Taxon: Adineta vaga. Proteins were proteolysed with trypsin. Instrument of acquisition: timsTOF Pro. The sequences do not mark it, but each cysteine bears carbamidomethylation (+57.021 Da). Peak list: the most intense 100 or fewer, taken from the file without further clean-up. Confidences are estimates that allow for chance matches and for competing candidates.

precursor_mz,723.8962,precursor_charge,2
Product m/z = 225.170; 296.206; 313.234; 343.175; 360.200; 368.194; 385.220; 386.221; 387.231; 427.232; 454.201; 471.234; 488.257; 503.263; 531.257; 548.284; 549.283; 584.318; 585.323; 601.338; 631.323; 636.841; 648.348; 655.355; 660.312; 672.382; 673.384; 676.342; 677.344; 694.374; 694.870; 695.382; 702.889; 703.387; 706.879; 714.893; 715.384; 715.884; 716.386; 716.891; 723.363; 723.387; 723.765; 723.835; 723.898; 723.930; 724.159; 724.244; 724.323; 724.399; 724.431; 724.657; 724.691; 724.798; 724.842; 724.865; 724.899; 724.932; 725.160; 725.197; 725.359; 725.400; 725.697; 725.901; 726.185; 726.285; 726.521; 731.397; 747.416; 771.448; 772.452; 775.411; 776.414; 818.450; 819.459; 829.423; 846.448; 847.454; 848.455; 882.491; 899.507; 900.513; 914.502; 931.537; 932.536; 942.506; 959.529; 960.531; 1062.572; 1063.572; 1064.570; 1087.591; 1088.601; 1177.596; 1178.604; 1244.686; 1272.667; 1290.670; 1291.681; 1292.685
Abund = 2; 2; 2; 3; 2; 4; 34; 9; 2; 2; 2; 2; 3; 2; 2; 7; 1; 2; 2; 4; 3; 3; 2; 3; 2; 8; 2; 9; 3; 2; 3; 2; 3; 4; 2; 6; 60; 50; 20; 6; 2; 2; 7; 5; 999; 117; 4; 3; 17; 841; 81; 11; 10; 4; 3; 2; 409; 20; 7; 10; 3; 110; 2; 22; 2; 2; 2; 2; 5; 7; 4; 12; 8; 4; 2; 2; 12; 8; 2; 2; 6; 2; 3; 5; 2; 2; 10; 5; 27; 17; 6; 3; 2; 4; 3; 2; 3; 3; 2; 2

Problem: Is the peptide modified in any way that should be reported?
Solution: No, nothing to report.

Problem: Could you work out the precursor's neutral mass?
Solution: 1445.778 Da, calculated as (m/z − 1.00728) × 2.

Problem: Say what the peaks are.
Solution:
y3-NH3: 343.175
y3: 360.200
b3-NH3: 368.194
b3: 385.220
b3 isotope: 386.221
internal ALQN: 427.232
y4-NH3: 471.234
y4: 488.257
b4-NH3: 531.257
b4: 548.284
b4 isotope: 549.283
y5-NH3: 584.318
y5: 601.338
b11(2+): 636.841
a5: 648.348
y6-NH3: 655.355
y6: 672.382
y6 isotope: 673.384
b5: 676.342
b5 isotope: 677.344
prec-H2O(2+): 714.893
prec-NH3(2+): 715.384
prec-NH3(2+) isotope: 715.884
prec-NH3(2+) 2nd isotope: 716.386
prec-NH3(2+) 3rd isotope: 716.891
prec(2+): 723.898
a6: 747.416
y7: 771.448
y7 isotope: 772.452
b6: 775.411
b6 isotope: 776.414
a7: 818.450
a7 isotope: 819.459
b7-NH3: 829.423
b7: 846.448
b7 isotope: 847.454
b7 2nd isotope: 848.455
y8: 899.507
y8 isotope: 900.513
a8: 931.537
a8 isotope: 932.536
b8-NH3: 942.506
b8: 959.529
b8 isotope: 960.531
y9: 1062.572
y9 isotope: 1063.572
y9 2nd isotope: 1064.570
b9: 1087.591
b9 isotope: 1088.601
y10: 1177.596
y10 isotope: 1178.604
b11: 1272.667
y11: 1290.670
y11 isotope: 1291.681
y11 2nd isotope: 1292.685

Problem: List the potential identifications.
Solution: RLDYQVALQNAR (confidence 99%)